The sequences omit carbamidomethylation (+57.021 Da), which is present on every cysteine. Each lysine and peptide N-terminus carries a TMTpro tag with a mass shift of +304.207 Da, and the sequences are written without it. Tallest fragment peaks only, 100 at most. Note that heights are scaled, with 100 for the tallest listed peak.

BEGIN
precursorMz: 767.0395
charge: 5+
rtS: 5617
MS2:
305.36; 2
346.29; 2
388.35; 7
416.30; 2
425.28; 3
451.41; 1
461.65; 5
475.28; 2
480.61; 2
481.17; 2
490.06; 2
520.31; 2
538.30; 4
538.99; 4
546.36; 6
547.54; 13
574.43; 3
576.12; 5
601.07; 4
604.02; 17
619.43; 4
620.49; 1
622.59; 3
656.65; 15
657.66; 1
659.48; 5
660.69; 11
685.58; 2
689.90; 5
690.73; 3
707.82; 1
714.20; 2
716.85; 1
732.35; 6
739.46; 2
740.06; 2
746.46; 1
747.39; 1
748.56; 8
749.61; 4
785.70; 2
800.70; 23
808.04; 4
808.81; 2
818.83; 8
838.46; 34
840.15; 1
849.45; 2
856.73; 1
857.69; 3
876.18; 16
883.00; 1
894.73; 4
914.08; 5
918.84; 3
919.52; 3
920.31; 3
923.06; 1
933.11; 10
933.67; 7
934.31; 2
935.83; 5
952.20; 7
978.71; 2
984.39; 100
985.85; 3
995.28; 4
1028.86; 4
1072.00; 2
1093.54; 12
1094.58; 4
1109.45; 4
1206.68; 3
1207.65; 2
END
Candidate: SQVETEDLILKPGVVHVIDIDRGEEK
Confidence: 0.99
Molecular formula: C151[13C]21H287N37[15N]6O53; Monoisotopic mass: 3830.1611 Da; Share of listed intensity explained: 59%; Protein match: Aquaporin-4 (Aqp4, P55088); Position in protein: 285-310; Protein's organism: Mus musculus; Neutral mass: 3830.161 Da
Fragment ions: b7^2 (547.54) | b8^2 (604.02) | b3 (619.43) | b3 isotope (620.49) | y15^3 (656.65) | b9^2 (660.69) | y16^3 (800.70) | y17^3 (838.46) | y18^3 (876.18) | b11^2 (933.11) | y14^2 (935.83) | y15^2 (984.39) | b7 (1093.54) | b7 isotope (1094.58) | b8 (1206.68) | b8 isotope (1207.65)

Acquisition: Organism: Mus musculus. Sample conditions: material: retina; mixed conditions: nine mouse strains at 4, 12 and 18 months, both sexes, plus pooled carrier channel. Protease: trypsin. Mass spectrometer Orbitrap Eclipse, fragmentation CID. Fragment m/z values are accurate only to about 0.5.